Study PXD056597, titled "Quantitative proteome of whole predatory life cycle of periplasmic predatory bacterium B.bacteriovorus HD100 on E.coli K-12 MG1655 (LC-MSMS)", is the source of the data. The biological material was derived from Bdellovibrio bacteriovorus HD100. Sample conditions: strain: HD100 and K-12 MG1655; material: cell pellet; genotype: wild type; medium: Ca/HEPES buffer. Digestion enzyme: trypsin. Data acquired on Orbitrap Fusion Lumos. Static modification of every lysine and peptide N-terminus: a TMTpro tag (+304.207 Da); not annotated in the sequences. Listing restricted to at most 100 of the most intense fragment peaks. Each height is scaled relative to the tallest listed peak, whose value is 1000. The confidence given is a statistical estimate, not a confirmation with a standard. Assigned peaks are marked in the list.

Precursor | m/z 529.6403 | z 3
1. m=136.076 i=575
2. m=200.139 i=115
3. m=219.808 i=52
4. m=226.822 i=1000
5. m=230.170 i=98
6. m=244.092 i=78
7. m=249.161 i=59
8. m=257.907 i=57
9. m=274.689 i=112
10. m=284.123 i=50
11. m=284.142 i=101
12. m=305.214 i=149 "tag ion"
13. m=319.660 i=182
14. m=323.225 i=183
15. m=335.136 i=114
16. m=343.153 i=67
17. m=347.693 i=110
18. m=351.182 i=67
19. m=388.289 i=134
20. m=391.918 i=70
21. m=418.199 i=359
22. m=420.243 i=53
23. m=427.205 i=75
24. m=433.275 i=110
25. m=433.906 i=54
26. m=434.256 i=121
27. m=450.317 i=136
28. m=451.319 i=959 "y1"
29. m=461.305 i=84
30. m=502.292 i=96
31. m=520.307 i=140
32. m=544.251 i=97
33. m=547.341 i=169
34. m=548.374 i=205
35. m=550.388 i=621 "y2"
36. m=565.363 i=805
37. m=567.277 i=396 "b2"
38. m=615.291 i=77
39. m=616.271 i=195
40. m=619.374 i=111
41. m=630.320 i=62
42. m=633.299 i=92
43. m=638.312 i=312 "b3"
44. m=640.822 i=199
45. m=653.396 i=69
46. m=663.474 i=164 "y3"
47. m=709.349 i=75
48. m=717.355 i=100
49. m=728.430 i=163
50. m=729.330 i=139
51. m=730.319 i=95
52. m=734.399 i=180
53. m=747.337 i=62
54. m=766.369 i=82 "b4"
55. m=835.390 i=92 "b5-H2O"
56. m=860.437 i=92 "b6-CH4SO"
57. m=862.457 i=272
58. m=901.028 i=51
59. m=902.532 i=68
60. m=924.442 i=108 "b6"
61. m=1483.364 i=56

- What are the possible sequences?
  M[Oxidation]DAQSAIVK
How sure: secure
Other candidates: none in contention

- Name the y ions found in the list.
  y1, y2 and y3.

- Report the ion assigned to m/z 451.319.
  The peak at m/z 451.319 is y1: the last residue (K), charge 1+.

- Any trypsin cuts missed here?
  Missed sites: 0.